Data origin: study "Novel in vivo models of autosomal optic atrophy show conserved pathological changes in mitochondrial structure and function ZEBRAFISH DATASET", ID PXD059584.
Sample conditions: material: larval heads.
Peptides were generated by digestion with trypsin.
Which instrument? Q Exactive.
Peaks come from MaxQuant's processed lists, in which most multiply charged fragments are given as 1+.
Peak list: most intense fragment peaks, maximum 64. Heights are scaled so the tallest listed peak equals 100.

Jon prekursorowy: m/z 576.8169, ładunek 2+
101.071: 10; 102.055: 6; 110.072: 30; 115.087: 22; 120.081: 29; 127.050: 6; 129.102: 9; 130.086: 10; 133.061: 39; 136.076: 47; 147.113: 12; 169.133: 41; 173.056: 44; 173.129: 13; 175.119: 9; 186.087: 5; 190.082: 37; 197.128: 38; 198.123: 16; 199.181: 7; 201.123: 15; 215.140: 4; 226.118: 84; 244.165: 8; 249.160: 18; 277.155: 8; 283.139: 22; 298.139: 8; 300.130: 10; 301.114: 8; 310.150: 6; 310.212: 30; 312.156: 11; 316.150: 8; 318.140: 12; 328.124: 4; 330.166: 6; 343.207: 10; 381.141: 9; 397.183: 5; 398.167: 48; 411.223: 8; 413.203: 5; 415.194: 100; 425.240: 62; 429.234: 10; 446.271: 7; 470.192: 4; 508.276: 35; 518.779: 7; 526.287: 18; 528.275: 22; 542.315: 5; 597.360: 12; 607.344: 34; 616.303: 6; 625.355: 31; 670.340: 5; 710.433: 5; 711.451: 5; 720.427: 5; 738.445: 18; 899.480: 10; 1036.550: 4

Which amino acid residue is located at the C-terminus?
Asparagine, N.

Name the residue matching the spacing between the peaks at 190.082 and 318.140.
Gap of 128.058 observed, consistent with residue mass 128.059 for glutamine (Q).

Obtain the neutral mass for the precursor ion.
1151.619 Da, i.e. (m/z − 1.00728) × 2.

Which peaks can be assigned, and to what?
133.061 -> y1 | 190.082 -> y2 | 318.140 -> y3 | 415.194 -> y4 | 528.275 -> y5 | 197.128 -> b2 | 310.212 -> b3 | 425.240 -> b4 | 526.287 -> b5 | 625.355 -> b6 | 738.445 -> b7 | 173.056 -> y2-NH3 | 300.130 -> y3-H2O | 301.114 -> y3-NH3 | 397.183 -> y4-H2O | 398.167 -> y4-NH3 | 508.276 -> b5-H2O | 607.344 -> b6-H2O | 720.427 -> b7-H2O | 169.133 -> a2 | 597.360 -> a6 | 173.129 -> int(TV-CO) | 186.087 -> int(QG) | 198.123 -> int(PQ-CO) | 201.123 -> int(TV) | 226.118 -> int(PQ) | 283.139 -> int(PQG) | 298.139 -> int(DTV-H2O) | 312.156 -> int(LDT-H2O) | 316.150 -> int(DTV) | 330.166 -> int(LDT) | 429.234 -> int(VLDT) | 101.071 -> immonium Q

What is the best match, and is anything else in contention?
PVLDTVLPQGN, 99%

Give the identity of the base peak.
The peak at m/z 415.194 comes from y4, that is, the last 4 residues (PQGN), charge 1+.